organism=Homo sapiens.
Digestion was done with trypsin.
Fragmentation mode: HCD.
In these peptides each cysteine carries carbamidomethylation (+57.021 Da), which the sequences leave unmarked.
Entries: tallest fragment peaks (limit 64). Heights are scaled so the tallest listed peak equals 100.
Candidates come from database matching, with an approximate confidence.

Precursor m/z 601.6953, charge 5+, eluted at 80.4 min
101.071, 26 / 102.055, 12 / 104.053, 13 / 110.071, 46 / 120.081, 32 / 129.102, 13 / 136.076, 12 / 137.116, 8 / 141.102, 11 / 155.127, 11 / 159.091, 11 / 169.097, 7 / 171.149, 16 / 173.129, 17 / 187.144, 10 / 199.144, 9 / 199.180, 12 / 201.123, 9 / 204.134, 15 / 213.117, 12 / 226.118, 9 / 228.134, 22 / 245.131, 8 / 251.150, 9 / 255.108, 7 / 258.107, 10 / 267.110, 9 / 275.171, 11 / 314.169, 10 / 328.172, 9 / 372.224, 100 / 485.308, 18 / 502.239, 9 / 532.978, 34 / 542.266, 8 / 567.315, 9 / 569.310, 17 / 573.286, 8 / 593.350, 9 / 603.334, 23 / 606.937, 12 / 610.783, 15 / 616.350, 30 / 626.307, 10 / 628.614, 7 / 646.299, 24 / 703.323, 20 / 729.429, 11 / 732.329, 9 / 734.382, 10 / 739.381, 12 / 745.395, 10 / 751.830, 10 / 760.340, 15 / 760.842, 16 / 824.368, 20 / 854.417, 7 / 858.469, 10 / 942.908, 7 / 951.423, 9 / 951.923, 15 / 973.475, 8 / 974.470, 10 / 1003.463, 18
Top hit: GRGGPPGQFHDNANGGQNGTVQEIMIPAGK
Assignment confidence: near certain, 99%
Next best: none in contention
Mods: none; Chemical formula: C126H198N42O42S; Calculated mass: 3003.4369 Da; Precursor error: +1.1 ppm; From protein: Far upstream element-binding protein 2 (KHSRP, Q92945); Location: 215-244; Observed mass: 3003.440 Da
Marked peaks: y(2) = 204.134, y(3) = 275.171, y(4) = 372.224, y(5) = 485.308, y(6) = 616.350, y(7) = 729.429, y(8) = 858.469, b(4) = 328.172, b(5)++ = 213.117, b(9) = 854.417, b(12)++ = 610.783, b(13)++ = 646.299, b(14)++ = 703.323, b(16)++ = 760.340, b(17)++ = 824.368, b(19)+++ = 606.937, y(1)-H2O = 129.102, y(14)-H2O++ = 734.382, b(10)-H2O = 973.475, b(10)-NH3 = 974.470, b(16)-NH3++ = 751.830, b(20)-H2O++ = 951.423, b(20)-NH3++ = 951.923, internal PA-CO = 141.102, internal PA = 169.097, internal TV-CO = 173.129, internal TV = 201.123, internal PAG = 226.118, internal VQ = 228.134, internal IM = 245.131, internal QE = 258.107, Imm-Q = 101.071, Imm-E = 102.055, Imm-M = 104.053, Imm-H = 110.071, Imm-F = 120.081, b(16)++ 13C = 760.842